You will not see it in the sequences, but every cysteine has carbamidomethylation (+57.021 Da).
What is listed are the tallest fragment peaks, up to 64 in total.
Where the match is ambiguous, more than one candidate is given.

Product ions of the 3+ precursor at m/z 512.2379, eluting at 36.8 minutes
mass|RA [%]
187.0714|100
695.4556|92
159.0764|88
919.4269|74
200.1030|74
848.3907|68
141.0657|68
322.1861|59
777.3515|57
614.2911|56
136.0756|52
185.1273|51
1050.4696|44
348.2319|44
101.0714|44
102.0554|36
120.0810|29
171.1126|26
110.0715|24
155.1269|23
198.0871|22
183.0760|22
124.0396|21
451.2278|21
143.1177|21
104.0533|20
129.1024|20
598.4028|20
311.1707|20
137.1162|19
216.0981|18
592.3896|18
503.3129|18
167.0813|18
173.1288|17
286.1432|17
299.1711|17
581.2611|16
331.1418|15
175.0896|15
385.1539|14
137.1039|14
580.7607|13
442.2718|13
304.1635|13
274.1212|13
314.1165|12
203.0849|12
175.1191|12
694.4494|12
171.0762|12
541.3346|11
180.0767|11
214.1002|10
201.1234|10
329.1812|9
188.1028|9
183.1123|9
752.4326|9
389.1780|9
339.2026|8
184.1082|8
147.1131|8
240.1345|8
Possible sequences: {"GEVAQMAAYYEHR[Label:13C(6)15N(4)]": "99%"}
Molecular formula: C60[13C]6H97N15[15N]4O21S; Calculated mass: 1533.6910 Da; Precursor error: +0.6 ppm; Matched intensity: 59%; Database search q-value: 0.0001; Species: Homo sapiens
Peaks accounted for:
mz,ion
187.0714,b2
159.0764,a2
919.4269,y7
200.1030,AQ internal
848.3907,y6
322.1861,y2
777.3515,y5
614.2911,y4
136.0756,Imm-Y
185.1273,y1
1050.4696,y8
101.0714,Imm-Q
102.0554,Imm-E
171.1126,VA internal
110.0715,Imm-H
451.2278,y3
143.1177,VA-CO internal
104.0533,Imm-M
299.1711,VAQ internal
581.2611,y9-H2O^2+ isotope
331.1418,AQM internal
175.0896,MA-CO internal
580.7607,y9-H2O^2+
274.1212,MAA internal
203.0849,MA internal
389.1780,y5^2+

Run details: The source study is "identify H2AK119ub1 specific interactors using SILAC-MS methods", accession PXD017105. The sample was sourced from Homo sapiens. Recorded for this sample: strain: HEK293T; material: nuclear extract pull-down; extract: mononucleosome pull-down, in-gel digest; bait: H2AK119ub1 mononucleosome and unmodified H2A mononucleosome mixed. Proteins were subjected to digestion with trypsin. Acquired on Q Exactive with HCD.